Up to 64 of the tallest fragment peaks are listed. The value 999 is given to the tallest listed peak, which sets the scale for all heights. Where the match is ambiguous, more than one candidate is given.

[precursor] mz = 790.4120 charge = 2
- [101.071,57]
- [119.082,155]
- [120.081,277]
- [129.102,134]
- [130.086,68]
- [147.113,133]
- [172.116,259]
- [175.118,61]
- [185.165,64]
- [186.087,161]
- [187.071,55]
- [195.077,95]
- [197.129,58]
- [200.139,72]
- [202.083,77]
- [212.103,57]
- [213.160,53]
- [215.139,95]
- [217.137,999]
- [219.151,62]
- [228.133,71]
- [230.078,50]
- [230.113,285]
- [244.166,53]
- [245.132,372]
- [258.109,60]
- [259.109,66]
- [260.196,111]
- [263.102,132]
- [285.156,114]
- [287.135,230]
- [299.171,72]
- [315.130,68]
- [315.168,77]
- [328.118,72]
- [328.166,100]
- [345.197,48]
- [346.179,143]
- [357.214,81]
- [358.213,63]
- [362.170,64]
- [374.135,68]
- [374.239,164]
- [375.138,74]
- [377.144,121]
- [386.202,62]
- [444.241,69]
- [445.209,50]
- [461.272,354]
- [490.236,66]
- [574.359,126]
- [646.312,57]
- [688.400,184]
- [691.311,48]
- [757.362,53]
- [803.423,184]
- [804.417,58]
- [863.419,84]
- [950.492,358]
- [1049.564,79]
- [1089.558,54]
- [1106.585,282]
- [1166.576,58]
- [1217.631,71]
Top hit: MLTQGVFDNLSNLK
Confidence in the match: high
Theoretical neutral mass: 1578.8076 Da
Matched intensity: 75%
Backbone bonds with an ion: 12 of 13
Stretches of unproven order: M1-L2
Explained peaks: 101.071 (imm(Q)); 120.081 (imm(F)); 129.102 (y1-H2O); 130.086 (y1-NH3); 147.113 (y1); 186.087 (int QG); 197.129 (int LT-H2O); 200.139 (int NL-CO); 202.083 (int SN); 212.103 (int TQ-H2O); 215.139 (int LT); 217.137 (a2); 228.133 (int NL); 230.078 (int DN); 230.113 (int TQ); 245.132 (b2); 260.196 (y2); 263.102 (int FD); 285.156 (int QGV); 287.135 (int TQG); 315.168 (int NLS); 328.166 (b3-H2O); 346.179 (b3); 357.214 (y3-NH3); 362.170 (int VFD); 374.239 (y3); 377.144 (int FDN); 386.202 (int TQGV); 444.241 (y4-NH3); 461.272 (y4); 574.359 (y5); 688.400 (y6); 803.423 (y7); 950.492 (y8); 1049.564 (y9); 1089.558 (y10-NH3); 1106.585 (y10)

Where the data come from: Sample conditions: run type: standard. Fragmentation technique: HCD. The peptides are synthetic standards.